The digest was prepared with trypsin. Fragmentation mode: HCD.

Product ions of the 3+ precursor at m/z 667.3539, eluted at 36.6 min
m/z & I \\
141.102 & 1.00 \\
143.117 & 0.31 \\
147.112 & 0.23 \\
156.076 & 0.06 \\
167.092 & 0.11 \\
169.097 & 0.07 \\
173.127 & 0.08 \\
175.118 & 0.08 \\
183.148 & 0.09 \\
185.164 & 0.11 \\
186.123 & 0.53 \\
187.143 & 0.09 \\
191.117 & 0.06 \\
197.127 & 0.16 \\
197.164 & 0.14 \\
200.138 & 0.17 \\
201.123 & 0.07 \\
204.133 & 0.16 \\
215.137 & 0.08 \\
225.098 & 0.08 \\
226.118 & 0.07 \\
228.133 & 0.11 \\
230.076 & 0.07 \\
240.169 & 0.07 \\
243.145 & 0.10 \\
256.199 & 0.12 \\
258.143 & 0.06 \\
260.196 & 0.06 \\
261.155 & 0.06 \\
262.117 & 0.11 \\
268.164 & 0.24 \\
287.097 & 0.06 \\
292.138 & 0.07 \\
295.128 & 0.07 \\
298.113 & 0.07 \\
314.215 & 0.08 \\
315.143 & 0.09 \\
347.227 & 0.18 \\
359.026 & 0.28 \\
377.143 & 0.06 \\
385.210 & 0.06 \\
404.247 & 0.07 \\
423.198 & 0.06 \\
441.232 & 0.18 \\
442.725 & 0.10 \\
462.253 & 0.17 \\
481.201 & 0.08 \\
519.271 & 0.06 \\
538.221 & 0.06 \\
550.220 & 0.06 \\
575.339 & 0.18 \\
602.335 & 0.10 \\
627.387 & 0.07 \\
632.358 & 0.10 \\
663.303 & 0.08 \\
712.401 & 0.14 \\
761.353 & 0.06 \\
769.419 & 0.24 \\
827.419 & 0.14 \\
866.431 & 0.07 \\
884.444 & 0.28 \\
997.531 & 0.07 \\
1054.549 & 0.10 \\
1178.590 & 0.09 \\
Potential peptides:
1) (+57.02)-KVITAFNDDLNHLDSLK 90%
Modified residues: carbamidomethylation on the N-terminus; Precursor error: +1.2 ppm; Measured neutral mass: 1999.040 Da
Peak identities:
  147.112 y1+
  186.123 b1+
  260.196 y2+
  268.164 b2-NH3+
  347.227 y3+
  377.143 internal FND
  462.253 y4+
  575.339 y5+
  712.401 y6+
  827.419 b14++
  1054.549 y9+